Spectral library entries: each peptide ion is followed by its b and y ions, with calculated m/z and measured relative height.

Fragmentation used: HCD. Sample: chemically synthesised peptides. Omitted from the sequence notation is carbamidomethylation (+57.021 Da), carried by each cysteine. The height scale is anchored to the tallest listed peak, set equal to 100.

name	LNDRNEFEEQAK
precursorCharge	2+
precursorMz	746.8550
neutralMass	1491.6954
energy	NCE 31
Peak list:
147.113: 58 <y1>
218.150: 75 <y2>
228.134: 8 <b2>
346.208: 25 <y3>
475.251: 33 <y4>
499.262: 8 <b4>
509.733: 17 <b8++>
574.254: 33 <b9++>
575.778: 42 <y9++>
604.294: 8 <y5>
633.291: 8 <y10++>
638.284: 17 <b10++>
673.802: 17 <b11++>
690.313: 17 <y11++>
742.348: 42 <b6>
751.362: 17 <y6>
889.416: 42 <b7>
1018.459: 83 <b8>
1147.501: 100 <b9>
1275.560: 58 <b10>
1346.597: 42 <b11>
END

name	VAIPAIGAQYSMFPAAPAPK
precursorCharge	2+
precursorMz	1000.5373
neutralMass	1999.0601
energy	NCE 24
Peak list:
171.113: 2 <b2>
244.166: 3 <y2>
284.197: 3 <b3>
381.250: 1 <b4>
412.255: 9 <y4>
452.287: 7 <b5>
483.293: 2 <y5>
565.371: 5 <b6>
651.382: 11 <y7>
693.429: 1 <b8>
774.898: 3 <y15++>
798.451: 3 <y8>
821.488: 2 <b9>
858.943: 100 <y17++>
915.485: 10 <y18++>
929.491: 3 <y9>
1016.523: 7 <y10>
1179.587: 10 <y11>
1307.645: 8 <y12>
1349.692: 3 <b13>
1378.682: 4 <y13>
1435.704: 20 <y14>
1548.788: 4 <y15>
1588.819: 2 <b16>
1619.825: 2 <y16>
1716.878: 9 <y17>
END

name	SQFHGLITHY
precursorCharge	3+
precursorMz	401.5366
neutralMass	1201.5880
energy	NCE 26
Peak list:
182.081: 14 <y1>
216.098: 27 <b2>
250.616: 3 <b4++>
267.140: 3 <y4++>
319.140: 29 <y2>
352.192: 5 <y6++>
420.188: 29 <y3>
420.722: 48 <y7++>
494.256: 100 <y8++>
500.225: 1 <b4>
533.272: 30 <y4>
557.247: 4 <b5>
558.285: 12 <y9++>
646.356: 8 <y5>
670.331: 5 <b6>
703.377: 56 <y6>
840.436: 5 <y7>
884.462: 1 <b8>
END

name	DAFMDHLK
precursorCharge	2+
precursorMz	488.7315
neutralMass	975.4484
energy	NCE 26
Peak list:
147.113: 17 <y1>
187.071: 32 <b2>
260.197: 11 <y2>
334.140: 14 <b3>
395.699: 97 <y6++>
397.256: 14 <y3>
431.218: 23 <y7++>
512.283: 34 <y4>
643.323: 82 <y5>
717.266: 5 <b6>
790.392: 100 <y6>
830.350: 4 <b7>
861.429: 5 <y7>
END

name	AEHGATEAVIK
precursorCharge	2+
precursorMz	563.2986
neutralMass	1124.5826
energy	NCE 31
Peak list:
147.113: 14 <y1>
201.087: 4 <b2>
260.197: 12 <y2>
338.146: 16 <b3>
359.265: 1 <y3>
384.170: 3 <b8++>
395.167: 4 <b4>
430.302: 5 <y4>
433.704: 3 <b9++>
463.259: 100 <y9++>
466.204: 5 <b5>
490.246: 2 <b10++>
527.780: 7 <y10++>
567.252: 4 <b6>
660.393: 3 <y6>
696.295: 5 <b7>
731.430: 6 <y7>
767.332: 15 <b8>
788.451: 28 <y8>
866.400: 20 <b9>
925.510: 5 <y9>
979.484: 6 <b10>
END

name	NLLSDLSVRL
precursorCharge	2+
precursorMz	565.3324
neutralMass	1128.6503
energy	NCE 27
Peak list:
228.134: 51 <b2>
288.203: 4 <y2>
341.218: 32 <b3>
387.271: 3 <y3>
428.250: 3 <b4>
451.769: 4 <y8++>
474.303: 13 <y4>
499.785: 2 <b9++>
508.311: 1 <y9++>
543.277: 2 <b5>
587.388: 13 <y5>
702.414: 18 <y6>
789.446: 100 <y7>
902.531: 96 <y8>
END

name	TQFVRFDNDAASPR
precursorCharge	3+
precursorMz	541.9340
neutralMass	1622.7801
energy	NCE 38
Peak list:
175.119: 26 <y1>
230.114: 38 <b2>
272.172: 16 <y2>
359.204: 19 <y3>
377.182: 3 <b3>
430.241: 40 <y4>
501.278: 53 <y5>
574.776: 10 <y10++>
616.305: 11 <y6>
624.310: 23 <y11++>
632.352: 2 <b5>
697.844: 100 <y12++>
730.348: 16 <y7>
761.873: 9 <y13++>
845.375: 5 <y8>
992.443: 10 <y9>
1008.490: 3 <b8>
1123.517: 6 <b9>
END

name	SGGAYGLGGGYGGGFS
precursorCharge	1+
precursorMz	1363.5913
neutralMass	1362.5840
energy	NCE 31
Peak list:
202.082: 26 <b3>
253.118: 26 <y2>
273.119: 50 <b4>
310.140: 14 <y3>
367.161: 20 <y4>
424.183: 73 <y5>
436.183: 23 <b5>
493.204: 61 <b6>
587.246: 51 <y6>
606.288: 43 <b7>
644.267: 40 <y7>
663.310: 18 <b8>
701.289: 45 <y8>
720.331: 19 <b9>
758.310: 100 <y9>
777.353: 45 <b10>
871.394: 34 <y10>
928.416: 65 <y11>
940.416: 22 <b11>
997.437: 12 <b12>
1091.479: 37 <y12>
1111.480: 12 <b14>
END